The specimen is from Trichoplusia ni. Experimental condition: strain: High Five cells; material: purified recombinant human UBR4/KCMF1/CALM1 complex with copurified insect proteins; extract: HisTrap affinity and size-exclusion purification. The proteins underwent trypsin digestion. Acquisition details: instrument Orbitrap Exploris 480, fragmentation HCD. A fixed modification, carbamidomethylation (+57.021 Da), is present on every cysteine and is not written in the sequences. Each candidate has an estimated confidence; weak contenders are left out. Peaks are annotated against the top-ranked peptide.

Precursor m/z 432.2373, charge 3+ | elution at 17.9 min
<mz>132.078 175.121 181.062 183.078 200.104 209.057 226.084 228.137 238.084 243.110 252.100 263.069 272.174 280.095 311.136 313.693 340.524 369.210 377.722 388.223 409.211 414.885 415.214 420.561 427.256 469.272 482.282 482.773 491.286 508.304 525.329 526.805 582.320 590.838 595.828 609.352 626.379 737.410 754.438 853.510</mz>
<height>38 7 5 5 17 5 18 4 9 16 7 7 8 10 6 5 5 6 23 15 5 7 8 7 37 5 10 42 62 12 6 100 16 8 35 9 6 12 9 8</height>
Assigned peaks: [(175.12, "y1 +R"), (272.17, "y2 +P"), (525.33, "y4 +PR"), (626.38, "y5 +T"), (313.69, "y5++"), (754.44, "y6 +Q"), (377.72, "y6++"), (853.51, "y7 +V"), (427.26, "y7++"), (491.29, "y8++ +Q"), (526.81, "y9++ +A"), (590.84, "y10++ +Q"), (243.11, "b2 +NQ"), (508.30, "y4-NH3"), (609.35, "y5-NH3"), (737.41, "y6-NH3"), (369.21, "y6-NH3++"), (482.28, "y8-H2O++"), (482.77, "y8-NH3++"), (582.32, "y10-NH3++"), (226.08, "b2-NH3"), (200.10, "int. QA"), (228.14, "int. QV")]
Peptide call: NQAQVQTPRPR (very high, 99%)
Mods: none | Formula: C53H91N21O17 | Theoretical neutral mass: 1293.6902 Da | Error: -0.1 ppm | Explained intensity: 71% | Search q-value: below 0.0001 | Stretches of unproven order: P8-R9